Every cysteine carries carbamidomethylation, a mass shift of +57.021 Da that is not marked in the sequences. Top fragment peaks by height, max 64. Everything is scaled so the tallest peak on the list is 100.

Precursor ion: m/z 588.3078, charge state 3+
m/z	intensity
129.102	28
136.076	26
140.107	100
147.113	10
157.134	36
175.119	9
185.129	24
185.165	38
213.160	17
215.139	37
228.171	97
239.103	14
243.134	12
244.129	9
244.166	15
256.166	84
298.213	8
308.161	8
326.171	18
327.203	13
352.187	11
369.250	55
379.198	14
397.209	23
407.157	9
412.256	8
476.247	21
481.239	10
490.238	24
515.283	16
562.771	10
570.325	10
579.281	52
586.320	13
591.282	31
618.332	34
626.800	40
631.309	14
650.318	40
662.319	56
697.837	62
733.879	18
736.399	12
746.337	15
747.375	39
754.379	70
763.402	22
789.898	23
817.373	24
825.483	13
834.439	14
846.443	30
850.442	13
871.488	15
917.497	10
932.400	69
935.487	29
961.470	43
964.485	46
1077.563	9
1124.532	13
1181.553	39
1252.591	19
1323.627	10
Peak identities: 175.119 -> y1 | 490.238 -> y4 | 618.332 -> y5 | 747.375 -> y6 | 846.443 -> y7 | 961.470 -> y8 | 481.239 -> y8(2+) | 1124.532 -> y9 | 562.771 -> y9(2+) | 1181.553 -> y10 | 591.282 -> y10(2+) | 1252.591 -> y11 | 626.800 -> y11(2+) | 1323.627 -> y12 | 662.319 -> y12(2+) | 697.837 -> y13(2+) | 754.379 -> y14(2+) | 789.898 -> y15(2+) | 256.166 -> b2 | 369.250 -> b3 | 185.129 -> b3(2+) | 157.134 -> a1 | 228.171 -> a2 | 327.203 -> int. ALAA | 407.157 -> int. AGYD | 136.076 -> imm. Y
Putative IDs:
* K[+56.0262]ALAAAGYDVEKNNSR | strong, 85%
* [+56.0262]-KALAAAGYDVEKNNSR | very weak, 5%
The site of the modification is ambiguous.
Elemental formula: C75H123N23O26
Theoretical neutral mass: 1761.9010 Da
Error: +0.3 ppm
Bond coverage: 13 of 15
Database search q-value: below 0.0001
Residues the ladder does not order: N13-S15

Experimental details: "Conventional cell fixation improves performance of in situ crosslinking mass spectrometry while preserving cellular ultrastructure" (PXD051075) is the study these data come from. Species listed for the study: Escherichia coli and Homo sapiens. Sample details: strain: A549; material: cells; treatment: no fixation; dose: 1 mM labeling reagent; time: 30 min labeling; medium: Ham's F-12K with 10% FBS. The digest was prepared with trypsin. Acquisition details: instrument Orbitrap Eclipse, fragmentation HCD.